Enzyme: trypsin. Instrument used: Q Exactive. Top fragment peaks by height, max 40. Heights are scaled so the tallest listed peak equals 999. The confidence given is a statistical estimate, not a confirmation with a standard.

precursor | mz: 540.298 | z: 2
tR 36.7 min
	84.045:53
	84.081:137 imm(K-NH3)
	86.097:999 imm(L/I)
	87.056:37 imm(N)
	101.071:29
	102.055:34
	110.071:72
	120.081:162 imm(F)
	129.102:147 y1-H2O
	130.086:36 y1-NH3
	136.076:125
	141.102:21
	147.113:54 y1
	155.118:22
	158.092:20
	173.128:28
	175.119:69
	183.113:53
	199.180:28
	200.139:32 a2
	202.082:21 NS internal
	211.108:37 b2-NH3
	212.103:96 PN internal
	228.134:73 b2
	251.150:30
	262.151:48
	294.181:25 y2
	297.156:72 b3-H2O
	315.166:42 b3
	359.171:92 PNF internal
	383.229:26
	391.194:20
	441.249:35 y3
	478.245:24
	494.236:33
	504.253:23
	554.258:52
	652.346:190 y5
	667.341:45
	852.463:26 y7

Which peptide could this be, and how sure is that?
INSIPNFFK
Est. probability: 0.99

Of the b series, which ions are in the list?
b2 and b3.

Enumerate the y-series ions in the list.
y1, y2, y3, y5 and y7.

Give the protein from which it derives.
Translation initiation factor eIF2B subunit gamma (PF3D7_1326400, A0A5K1K977), residues 338 to 346.

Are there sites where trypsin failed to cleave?
None present.